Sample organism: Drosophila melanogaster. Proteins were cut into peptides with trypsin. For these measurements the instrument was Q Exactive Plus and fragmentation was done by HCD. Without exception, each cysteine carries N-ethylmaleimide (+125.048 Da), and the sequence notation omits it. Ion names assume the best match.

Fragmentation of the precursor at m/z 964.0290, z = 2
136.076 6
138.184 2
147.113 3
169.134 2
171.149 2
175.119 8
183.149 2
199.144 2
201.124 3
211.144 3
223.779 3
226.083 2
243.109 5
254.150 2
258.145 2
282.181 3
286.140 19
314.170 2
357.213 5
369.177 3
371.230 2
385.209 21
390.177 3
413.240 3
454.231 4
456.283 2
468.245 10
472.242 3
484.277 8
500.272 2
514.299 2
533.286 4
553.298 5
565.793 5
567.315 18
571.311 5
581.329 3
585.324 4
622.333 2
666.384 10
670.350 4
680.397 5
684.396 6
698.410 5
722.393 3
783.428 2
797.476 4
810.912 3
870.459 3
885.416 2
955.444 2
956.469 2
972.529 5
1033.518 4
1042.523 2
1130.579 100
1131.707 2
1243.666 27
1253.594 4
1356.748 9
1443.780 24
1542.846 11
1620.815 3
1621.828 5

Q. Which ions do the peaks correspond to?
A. y1 +R 175.119; y5 533.286; y6 +H 670.350; y7 +L 783.428; y8 +S 870.459; y9 +Y 1033.518; y10 +P 1130.579; y10++ 565.793; y11 +L 1243.666; y11++ 622.333; y12 +L 1356.748; y13 +S 1443.780; y13++ 722.393; y14 +V 1542.846; b3 +ADV 286.140; b4 +V 385.209; b5 +V 484.277; b6 +S 571.311; b7 +L 684.396; b8 +L 797.476; b6-H2O 553.298; b7-H2O 666.384; a3 258.145; a4 357.213; a5 456.283; internal VV-CO 171.149; internal LP-CO 183.149; internal VV 199.144; internal SL 201.124; internal LP 211.144; internal DVV 314.170; internal DVVV 413.240; Y immonium 136.076

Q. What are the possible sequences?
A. ADVVVSLLPYSLHGMVAR, probability 99%

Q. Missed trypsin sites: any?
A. No missed sites.

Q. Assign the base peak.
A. The ion at m/z 1130.579 is y10, corresponding to the last 10 residues (PYSLHGMVAR), charge 1+.